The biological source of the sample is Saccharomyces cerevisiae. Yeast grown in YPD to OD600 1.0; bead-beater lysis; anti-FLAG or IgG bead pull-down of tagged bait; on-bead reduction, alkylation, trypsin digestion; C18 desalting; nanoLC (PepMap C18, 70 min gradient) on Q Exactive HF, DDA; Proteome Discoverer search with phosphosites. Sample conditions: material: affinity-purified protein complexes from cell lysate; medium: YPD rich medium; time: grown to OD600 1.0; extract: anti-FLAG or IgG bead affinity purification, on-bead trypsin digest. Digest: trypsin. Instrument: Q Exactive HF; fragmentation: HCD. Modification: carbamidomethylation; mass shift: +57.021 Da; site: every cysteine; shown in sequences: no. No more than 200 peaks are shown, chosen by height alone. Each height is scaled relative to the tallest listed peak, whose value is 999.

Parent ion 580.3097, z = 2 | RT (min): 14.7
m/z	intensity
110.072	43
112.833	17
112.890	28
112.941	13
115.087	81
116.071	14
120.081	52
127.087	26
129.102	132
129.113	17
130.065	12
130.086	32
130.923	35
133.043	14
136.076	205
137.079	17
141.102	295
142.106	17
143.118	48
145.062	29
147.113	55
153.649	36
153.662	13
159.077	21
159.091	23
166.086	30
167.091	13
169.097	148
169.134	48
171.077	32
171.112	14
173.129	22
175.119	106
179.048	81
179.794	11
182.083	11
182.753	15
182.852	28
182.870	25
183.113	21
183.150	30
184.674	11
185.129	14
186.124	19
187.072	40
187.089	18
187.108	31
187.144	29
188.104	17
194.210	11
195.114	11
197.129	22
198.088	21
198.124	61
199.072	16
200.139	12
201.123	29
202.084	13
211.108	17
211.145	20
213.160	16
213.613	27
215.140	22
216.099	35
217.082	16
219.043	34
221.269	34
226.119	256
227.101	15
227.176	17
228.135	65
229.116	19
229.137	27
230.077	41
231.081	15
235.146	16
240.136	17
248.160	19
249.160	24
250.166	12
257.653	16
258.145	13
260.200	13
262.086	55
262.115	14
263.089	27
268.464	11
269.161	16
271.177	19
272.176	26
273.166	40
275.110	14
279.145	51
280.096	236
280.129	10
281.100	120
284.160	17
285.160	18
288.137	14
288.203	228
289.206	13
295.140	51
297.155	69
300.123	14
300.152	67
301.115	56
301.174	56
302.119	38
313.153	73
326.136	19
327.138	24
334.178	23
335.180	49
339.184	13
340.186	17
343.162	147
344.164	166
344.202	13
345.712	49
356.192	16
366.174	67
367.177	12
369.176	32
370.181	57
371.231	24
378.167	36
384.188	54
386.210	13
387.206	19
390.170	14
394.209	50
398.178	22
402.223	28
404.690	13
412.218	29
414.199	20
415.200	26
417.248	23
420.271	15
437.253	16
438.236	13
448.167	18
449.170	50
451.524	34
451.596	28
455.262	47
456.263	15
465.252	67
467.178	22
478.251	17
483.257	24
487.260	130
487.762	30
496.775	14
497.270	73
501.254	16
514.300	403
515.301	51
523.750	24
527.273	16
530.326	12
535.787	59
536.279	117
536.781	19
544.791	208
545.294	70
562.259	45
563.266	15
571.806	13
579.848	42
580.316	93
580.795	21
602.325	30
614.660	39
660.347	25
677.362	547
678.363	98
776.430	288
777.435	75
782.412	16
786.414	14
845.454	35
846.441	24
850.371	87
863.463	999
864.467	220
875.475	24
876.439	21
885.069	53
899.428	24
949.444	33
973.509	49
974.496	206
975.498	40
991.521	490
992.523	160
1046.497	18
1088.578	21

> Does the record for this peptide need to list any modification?
No, none.

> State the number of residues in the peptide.
Length: 10 residues.

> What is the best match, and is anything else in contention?
APQSVYPELR
Probability correct: 0.99

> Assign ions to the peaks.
{"863.463": "y7+", "677.362": "y5+", "991.521": "y8+", "514.300": "y4+", "141.102": "a2+", "776.430": "y6+", "226.119": "internal PQ", "288.203": "y2+", "864.467": "y7+ M+1", "544.791": "y9++", "974.496": "y8-NH3+", "136.076": "immonium Y", "992.523": "y8+ M+1", "169.097": "b2+", "487.260": "y8-H2O++", "536.279": "y9-NH3++", "175.119": "y1+", "678.363": "y5+ M+1", "777.435": "y6+ M+1", "497.270": "y4-NH3+", "313.153": "internal PQS", "545.294": "y9++ M+1", "297.155": "b3+", "366.174": "b4-H2O+", "198.124": "internal PQ-CO", "535.787": "y9-H2O++", "384.188": "b4+", "279.145": "b3-H2O+", "515.301": "y4+ M+1", "295.140": "internal PQS-H2O", "973.509": "y8-H2O+", "455.262": "a5+", "975.498": "y8-NH3+ M+1", "216.099": "internal QS", "845.454": "y7-H2O+", "187.108": "internal SV", "487.762": "y8-H2O++ M+1", "412.218": "internal PQSV", "483.257": "b5+", "846.441": "y7-NH3+", "417.248": "y3+", "198.088": "internal QS-H2O", "1088.578": "y9+", "271.177": "y2-NH3+", "536.781": "y9-NH3++ M+1", "142.106": "a2+ M+1", "340.186": "internal PEL", "188.104": "internal QS-CO", "129.113": "immonium R", "137.079": "immonium Y M+1", "269.161": "a3+", "356.192": "a4+", "227.101": "internal PE", "456.263": "a5+ M+1", "339.184": "y5++", "289.206": "y2+ M+1", "367.177": "b4-H2O+ M+1", "280.129": "b3-NH3+"}

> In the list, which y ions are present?
y1, y2, y3, y4, y5, y6, y7, y8 and y9.

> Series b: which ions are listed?
b2, b3, b4 and b5.